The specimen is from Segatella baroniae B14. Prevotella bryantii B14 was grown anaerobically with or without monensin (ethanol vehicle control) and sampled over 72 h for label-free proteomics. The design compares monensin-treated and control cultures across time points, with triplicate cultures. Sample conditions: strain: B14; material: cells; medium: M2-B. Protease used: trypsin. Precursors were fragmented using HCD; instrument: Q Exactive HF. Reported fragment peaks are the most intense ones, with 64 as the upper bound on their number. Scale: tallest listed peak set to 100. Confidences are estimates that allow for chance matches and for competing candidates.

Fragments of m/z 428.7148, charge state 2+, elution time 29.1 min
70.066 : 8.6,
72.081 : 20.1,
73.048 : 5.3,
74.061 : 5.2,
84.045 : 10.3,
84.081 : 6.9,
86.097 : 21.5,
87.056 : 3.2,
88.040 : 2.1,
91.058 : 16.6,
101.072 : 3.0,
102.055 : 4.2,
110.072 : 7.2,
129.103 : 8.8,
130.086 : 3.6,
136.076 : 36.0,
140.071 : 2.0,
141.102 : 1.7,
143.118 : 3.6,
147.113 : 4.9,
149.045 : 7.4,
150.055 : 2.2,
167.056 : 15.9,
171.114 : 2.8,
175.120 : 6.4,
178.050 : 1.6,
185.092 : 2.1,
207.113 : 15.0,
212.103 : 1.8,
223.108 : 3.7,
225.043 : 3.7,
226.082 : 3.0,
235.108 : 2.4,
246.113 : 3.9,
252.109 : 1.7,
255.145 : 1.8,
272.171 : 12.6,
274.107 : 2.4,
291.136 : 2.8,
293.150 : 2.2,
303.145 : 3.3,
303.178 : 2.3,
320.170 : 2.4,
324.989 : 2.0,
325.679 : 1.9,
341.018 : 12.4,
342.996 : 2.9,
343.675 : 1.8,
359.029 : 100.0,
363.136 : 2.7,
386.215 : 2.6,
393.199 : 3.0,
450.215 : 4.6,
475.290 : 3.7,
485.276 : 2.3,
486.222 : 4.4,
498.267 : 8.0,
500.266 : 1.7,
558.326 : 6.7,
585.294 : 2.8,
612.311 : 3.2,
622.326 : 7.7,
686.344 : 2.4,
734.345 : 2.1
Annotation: {"147.113": "y1 +K", "475.290": "y4 +NTL", "622.326": "y5 +M[+15.9949]", "393.199": "y6++ +Y", "235.108": "b2 +AY", "129.103": "y1-H2O", "130.086": "y1-NH3", "558.326": "y5-CH4SO", "207.113": "a2", "363.136": "internal M[+15.9949]NT", "74.061": "imm(T)", "84.081": "imm(K-NH3)", "86.097": "imm(L/I)", "87.056": "imm(N)", "136.076": "imm(Y)"}
Rank 1: AYM[+15.9949]NTLK - almost certain, 98%
Mods: oxidation on M3
Formula: C37H61N9O12S
Matched intensity: 29%
Protein: Endopeptidase PepO (pepO, D8DW82)
Position in protein: 588-594
Species: Segatella baroniae
Observed mass: 855.415 Da
Order not fixed by the main ion series: N4-L6